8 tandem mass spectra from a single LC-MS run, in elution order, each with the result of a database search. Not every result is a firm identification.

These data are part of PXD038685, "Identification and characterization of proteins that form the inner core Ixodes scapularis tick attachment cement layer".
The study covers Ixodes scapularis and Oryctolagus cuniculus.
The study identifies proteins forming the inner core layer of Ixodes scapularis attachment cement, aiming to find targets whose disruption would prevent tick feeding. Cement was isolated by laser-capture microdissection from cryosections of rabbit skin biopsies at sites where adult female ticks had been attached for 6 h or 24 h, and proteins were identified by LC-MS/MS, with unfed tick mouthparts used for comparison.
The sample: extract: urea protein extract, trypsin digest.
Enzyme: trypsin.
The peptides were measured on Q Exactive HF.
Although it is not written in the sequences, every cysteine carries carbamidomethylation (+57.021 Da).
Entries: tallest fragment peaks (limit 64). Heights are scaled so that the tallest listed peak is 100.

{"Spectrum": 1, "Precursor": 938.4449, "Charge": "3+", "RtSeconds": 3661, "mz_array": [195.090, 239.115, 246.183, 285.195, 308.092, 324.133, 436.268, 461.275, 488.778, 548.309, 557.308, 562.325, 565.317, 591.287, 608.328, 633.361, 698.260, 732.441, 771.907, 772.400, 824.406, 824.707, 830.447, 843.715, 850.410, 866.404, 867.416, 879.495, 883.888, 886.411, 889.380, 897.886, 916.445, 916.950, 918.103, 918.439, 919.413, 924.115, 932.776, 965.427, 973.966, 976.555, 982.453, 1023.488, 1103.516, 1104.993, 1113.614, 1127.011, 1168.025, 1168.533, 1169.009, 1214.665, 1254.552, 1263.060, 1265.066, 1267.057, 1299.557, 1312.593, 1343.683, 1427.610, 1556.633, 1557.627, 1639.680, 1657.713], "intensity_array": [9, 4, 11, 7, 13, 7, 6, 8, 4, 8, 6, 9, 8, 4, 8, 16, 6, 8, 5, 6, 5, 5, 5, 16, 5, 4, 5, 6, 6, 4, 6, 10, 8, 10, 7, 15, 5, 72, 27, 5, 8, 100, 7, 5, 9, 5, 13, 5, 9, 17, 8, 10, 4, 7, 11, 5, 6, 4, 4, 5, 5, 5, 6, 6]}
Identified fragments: y2 at 246.183 | y4 at 461.275 | y5 at 562.325 | y6 at 633.361 | y7 at 732.441 | y8 at 879.495 | y9 at 976.555 | y9²⁺ at 488.778 | y10 at 1113.614 | y10²⁺ at 557.308 | y11 at 1214.665 | y12 at 1343.683 | y14²⁺ at 771.907 | y16²⁺ at 916.445 | y17²⁺ at 973.966 | y18²⁺ at 1023.488 | y19²⁺ at 1103.516 | y20²⁺ at 1168.025 | y21³⁺ at 824.707 | y22²⁺ at 1265.066 | y22³⁺ at 843.715 | b2 at 285.195 | b5 at 608.328 | b7 at 867.416 | b8 at 982.453 | y10-H2O²⁺ at 548.309 | b5-NH3 at 591.287 | b7-NH3 at 850.410 | b8-NH3 at 965.427 | b20-NH3²⁺ at 1168.533 | parent-NH3³⁺ at 932.776 | internal GH at 195.090 | internal TH at 239.115 | internal GHE at 324.133 | y16²⁺ 13C at 916.950
Ranking:
* IK(carb)GHECVDCEAQETHPFVATSQVK (80%)
* (carb)-IKGHECVDCEAQETHPFVATSQVK (10%)
The peaks do not settle the modification site.

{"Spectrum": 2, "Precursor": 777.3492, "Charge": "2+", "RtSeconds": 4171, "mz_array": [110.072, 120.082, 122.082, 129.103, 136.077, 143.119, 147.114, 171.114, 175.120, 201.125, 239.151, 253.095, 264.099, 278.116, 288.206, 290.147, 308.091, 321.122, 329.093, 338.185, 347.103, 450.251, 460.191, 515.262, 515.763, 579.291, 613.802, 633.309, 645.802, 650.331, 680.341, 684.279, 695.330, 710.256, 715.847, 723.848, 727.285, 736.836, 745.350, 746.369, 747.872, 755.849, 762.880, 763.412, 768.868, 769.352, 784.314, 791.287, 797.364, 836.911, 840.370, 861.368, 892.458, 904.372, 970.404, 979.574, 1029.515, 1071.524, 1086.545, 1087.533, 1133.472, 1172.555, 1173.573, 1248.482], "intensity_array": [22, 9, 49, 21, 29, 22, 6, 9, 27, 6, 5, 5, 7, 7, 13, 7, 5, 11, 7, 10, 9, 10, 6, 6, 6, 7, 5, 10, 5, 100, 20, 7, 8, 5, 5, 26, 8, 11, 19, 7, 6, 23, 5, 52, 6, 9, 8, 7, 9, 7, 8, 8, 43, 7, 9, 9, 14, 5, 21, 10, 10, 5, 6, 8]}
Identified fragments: y1 at 175.120 | y2 at 338.185 | y5 at 650.331 | y6 at 763.412 | y7 at 892.458 | y8 at 1029.515 | y8²⁺ at 515.262 | y9 at 1086.545 | y11²⁺ at 645.802 | b2 at 264.099 | b3 at 321.122 | b7 at 791.287 | b8 at 904.372 | y5-NH3 at 633.309 | y11-CH4SO²⁺ at 613.802 | b7-CH4SO at 727.285 | b8-CH4SO at 840.370 | parent-CH4SO²⁺ at 745.350 | internal NY at 278.116 | imm H at 110.072 | imm Y at 136.077 | y8²⁺ 13C at 515.763
Ranking:
* (carb)-GYGM(ox)GHELPTNYR (85%)
Molecular formula: C66H96N20O22S

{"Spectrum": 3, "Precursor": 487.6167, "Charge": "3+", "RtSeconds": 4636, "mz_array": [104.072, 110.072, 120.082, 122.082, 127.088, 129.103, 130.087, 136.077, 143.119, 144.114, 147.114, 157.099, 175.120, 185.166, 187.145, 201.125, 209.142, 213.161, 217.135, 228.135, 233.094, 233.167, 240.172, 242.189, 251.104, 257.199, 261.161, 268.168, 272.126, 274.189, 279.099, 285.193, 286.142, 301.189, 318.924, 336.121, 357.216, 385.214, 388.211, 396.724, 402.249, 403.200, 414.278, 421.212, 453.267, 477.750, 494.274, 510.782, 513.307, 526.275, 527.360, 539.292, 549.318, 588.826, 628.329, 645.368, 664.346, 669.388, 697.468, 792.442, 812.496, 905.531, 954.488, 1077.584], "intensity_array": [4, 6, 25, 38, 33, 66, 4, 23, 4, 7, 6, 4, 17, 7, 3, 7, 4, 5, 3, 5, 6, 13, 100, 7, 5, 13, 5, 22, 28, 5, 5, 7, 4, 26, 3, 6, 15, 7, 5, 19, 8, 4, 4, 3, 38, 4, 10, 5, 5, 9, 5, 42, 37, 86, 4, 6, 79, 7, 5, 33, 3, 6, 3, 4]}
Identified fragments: y1 at 175.120 | y2 at 274.189 | y3 at 402.249 | y4 at 549.318 | y5 at 664.346 | y6 at 792.442 | y6²⁺ at 396.724 | y7 at 905.531 | y7²⁺ at 453.267 | y8²⁺ at 510.782 | y9 at 1077.584 | y9²⁺ at 539.292 | y10²⁺ at 588.826 | y11²⁺ at 645.368 | b2 at 285.193 | y6-NH3²⁺ at 388.211 | b2-NH3 at 268.168 | a1 at 144.114 | a2 at 257.199 | internal VG-CO at 129.103 | internal VG at 157.099 | internal IV-CO at 185.166 | internal IV at 213.161 | internal QV at 228.135 | internal IK at 242.189 | internal VGD at 272.126 | internal GDI at 286.142 | internal DIK at 357.216 | internal IVGD at 385.214 | imm F at 120.082
Ranking:
* K(carb)IVGDIKDFQVR (85%)
Molecular formula: C65H109N19O19

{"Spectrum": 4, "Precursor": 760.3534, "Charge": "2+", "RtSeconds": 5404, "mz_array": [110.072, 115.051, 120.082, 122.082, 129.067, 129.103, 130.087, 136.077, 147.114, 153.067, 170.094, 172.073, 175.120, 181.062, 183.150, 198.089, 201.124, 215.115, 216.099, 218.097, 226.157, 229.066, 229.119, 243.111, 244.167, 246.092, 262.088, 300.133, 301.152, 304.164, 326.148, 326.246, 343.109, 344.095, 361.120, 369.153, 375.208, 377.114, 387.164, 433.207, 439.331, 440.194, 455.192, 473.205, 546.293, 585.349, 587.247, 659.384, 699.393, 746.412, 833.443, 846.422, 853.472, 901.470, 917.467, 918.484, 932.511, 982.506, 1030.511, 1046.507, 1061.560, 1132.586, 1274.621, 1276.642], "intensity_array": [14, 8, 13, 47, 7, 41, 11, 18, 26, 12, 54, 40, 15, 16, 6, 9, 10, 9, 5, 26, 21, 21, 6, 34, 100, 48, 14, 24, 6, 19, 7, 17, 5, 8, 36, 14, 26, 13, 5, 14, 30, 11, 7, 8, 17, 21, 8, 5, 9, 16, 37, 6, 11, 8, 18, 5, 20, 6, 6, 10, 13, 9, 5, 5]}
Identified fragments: y1 at 147.114 | y2 at 244.167 | y3 at 375.208 | y5 at 585.349 | y6 at 699.393 | y7 at 846.422 | y8 at 917.467 | y9 at 1046.507 | y11 at 1274.621 | b2 at 246.092 | b3 at 361.120 | y1-H2O at 129.103 | y1-NH3 at 130.087 | y2-H2O at 226.157 | y8-CH4SO at 853.472 | y9-CH4SO at 982.506 | b2-NH3 at 229.066 | b3-H2O at 343.109 | b3-NH3 at 344.095 | a2 at 218.097
Ranking:
* NMDLEAM(ox)NPIMPK (99%)
Molecular formula: C63H106N16O21S3

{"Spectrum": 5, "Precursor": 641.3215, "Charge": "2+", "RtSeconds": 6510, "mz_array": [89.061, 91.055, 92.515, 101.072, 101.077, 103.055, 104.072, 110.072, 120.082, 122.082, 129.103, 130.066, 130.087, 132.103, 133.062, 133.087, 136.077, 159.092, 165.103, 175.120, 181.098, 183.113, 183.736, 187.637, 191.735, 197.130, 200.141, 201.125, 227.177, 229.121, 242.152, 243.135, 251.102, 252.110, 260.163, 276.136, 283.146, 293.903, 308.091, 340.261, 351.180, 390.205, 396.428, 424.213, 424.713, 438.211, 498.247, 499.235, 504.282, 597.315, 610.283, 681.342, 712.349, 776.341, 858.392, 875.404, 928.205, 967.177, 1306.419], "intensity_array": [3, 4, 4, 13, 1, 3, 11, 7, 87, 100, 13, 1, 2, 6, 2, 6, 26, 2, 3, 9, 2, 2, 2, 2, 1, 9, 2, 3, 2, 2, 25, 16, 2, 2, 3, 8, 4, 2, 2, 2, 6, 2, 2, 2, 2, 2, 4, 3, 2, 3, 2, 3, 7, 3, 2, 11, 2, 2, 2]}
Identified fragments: y1 at 132.103 | y2 at 260.163 | b3 at 351.180 | b4 at 498.247 | b5 at 597.315 | b6 at 712.349 | b7 at 875.404 | b7²⁺ at 438.211 | y2-H2O at 242.152 | y2-NH3 at 243.135 | y3-NH3 at 390.205 | b7-NH3 at 858.392 | internal NH at 252.110 | internal FQ at 276.136 | internal HFVD at 499.235 | imm Q at 101.072 | imm H at 110.072 | imm F at 120.082 | imm Y at 136.077
Ranking:
* VNHFVDYFQL (99%)
Molecular formula: C62H84N14O16

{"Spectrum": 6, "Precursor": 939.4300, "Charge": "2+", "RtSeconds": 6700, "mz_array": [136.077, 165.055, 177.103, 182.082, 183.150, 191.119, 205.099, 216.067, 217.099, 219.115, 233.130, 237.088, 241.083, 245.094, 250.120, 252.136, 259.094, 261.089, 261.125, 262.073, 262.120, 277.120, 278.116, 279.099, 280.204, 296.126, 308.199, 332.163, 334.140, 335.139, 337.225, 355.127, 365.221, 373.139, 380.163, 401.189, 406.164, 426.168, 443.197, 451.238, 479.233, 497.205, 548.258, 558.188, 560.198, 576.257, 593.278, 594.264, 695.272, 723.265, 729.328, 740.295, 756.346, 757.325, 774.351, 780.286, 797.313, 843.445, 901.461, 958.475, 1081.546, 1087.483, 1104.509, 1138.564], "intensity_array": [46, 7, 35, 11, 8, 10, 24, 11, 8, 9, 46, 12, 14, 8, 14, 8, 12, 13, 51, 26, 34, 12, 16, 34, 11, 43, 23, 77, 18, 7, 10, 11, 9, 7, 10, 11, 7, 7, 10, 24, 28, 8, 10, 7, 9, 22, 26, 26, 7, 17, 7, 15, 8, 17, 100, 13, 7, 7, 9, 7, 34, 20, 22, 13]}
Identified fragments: y1 at 182.082 | y2 at 296.126 | y3 at 443.197 | y6 at 774.351 | y9 at 1081.546 | y10 at 1138.564 | b2 at 205.099 | b3 at 334.140 | b6 at 740.295 | b7 at 797.313 | b10 at 1104.509 | y2-H2O at 278.116 | y2-NH3 at 279.099 | y3-NH3 at 426.168 | y4-NH3 at 497.205 | y6-NH3 at 757.325 | b5-NH3 at 560.198 | b6-NH3 at 723.265 | b7-NH3 at 780.286 | b10-NH3 at 1087.483 | a2 at 177.103 | internal AF-CO at 191.119 | internal AF at 219.115 | internal PY-CO at 233.130 | internal EE-H2O at 241.083 | internal GPP at 252.136 | internal EE at 259.094 | internal PY at 261.125 | internal FN at 262.120 | internal FE at 277.120 | internal PPI at 308.199 | internal PYA at 332.163 | internal NYG at 335.139 | internal EEN-H2O at 355.127 | internal GPPI at 365.221 | internal EEN at 373.139 | internal FEE at 406.164 | internal PYAF at 479.233 | internal PYAFN at 593.278 | imm Y at 136.077
Ranking:
* GFEENYGPPIPYAFNY (99%)
Molecular formula: C91H116N18O26

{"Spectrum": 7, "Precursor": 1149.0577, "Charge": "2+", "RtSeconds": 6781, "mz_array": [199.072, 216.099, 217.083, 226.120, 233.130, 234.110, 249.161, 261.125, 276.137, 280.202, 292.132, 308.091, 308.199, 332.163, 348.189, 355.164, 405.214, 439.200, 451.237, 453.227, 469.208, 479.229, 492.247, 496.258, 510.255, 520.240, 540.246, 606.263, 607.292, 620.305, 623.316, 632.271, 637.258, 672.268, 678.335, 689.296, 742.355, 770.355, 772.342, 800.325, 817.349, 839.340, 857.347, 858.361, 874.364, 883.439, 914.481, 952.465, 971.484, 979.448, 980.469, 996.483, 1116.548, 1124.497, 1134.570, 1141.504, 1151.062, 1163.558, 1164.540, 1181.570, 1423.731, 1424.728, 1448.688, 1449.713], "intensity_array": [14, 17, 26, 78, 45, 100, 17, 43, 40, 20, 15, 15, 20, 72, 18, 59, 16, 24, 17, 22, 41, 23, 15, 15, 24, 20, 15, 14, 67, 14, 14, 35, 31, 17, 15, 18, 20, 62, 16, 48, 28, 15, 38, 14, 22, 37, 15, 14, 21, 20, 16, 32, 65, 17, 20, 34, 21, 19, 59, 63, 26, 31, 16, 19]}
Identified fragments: y2 at 234.110 | y4 at 510.255 | y9 at 1116.548 | y12 at 1423.731 | b6 at 540.246 | b8 at 817.349 | b9 at 874.364 | b12 at 1181.570 | y2-H2O at 216.099 | y2-NH3 at 217.083 | y4-H2O at 492.247 | y5-H2O at 620.305 | b7-NH3 at 637.258 | b8-NH3 at 800.325 | b9-NH3 at 857.347 | b12-H2O at 1163.558 | b12-NH3 at 1164.540 | internal GAP at 226.120 | internal PPI at 308.199 | internal PYA at 332.163 | internal PQE at 355.164 | internal QYL at 405.214 | internal FQY at 439.200 | internal PQEN at 469.208 | internal PYAF at 479.229 | internal PYAFQ at 607.292 | internal PQENY at 632.271 | internal PQENYG at 689.296 | internal PYAFQY at 770.355 | y12 13C at 1424.728
Ranking:
* GGAPQENYGPPIPYAFQYLSQ (90%)
Molecular formula: C107H149N25O32

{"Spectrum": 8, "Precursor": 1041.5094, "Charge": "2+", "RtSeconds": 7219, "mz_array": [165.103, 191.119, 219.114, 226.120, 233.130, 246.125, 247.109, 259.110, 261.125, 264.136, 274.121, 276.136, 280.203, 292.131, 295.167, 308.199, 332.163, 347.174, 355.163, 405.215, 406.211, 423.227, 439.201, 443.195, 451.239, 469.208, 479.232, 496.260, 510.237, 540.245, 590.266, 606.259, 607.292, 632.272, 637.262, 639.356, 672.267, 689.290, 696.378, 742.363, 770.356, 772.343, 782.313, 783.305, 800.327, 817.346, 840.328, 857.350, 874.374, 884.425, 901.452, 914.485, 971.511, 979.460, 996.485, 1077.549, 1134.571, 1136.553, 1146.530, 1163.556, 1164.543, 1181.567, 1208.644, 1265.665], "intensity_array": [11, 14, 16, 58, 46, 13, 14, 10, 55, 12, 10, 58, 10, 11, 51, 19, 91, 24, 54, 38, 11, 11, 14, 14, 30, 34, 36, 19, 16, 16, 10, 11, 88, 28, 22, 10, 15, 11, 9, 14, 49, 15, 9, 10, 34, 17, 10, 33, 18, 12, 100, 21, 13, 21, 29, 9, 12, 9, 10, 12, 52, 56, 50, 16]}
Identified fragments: y2 at 295.167 | y3 at 423.227 | y7 at 901.452 | y10 at 1208.644 | y11 at 1265.665 | b6 at 540.245 | b8 at 817.346 | b9 at 874.374 | b12 at 1181.567 | y3-H2O at 405.215 | y7-NH3 at 884.425 | b7-NH3 at 637.262 | b8-NH3 at 800.327 | b9-NH3 at 857.350 | b12-H2O at 1163.556 | b12-NH3 at 1164.543 | internal GAP at 226.120 | internal PPI at 308.199 | internal PYA at 332.163 | internal AFQ at 347.174 | internal PQE at 355.163 | internal FQY at 439.201 | internal PQEN at 469.208 | internal PYAF at 479.232 | internal YAFQ at 510.237 | internal PYAFQ at 607.292 | internal PQENY at 632.272 | internal PPIPYA at 639.356 | internal PQENYG at 689.290 | internal PYAFQY at 770.356
Ranking:
* GGAPQENYGPPIPYAFQYL (90%)
Molecular formula: C99H136N22O28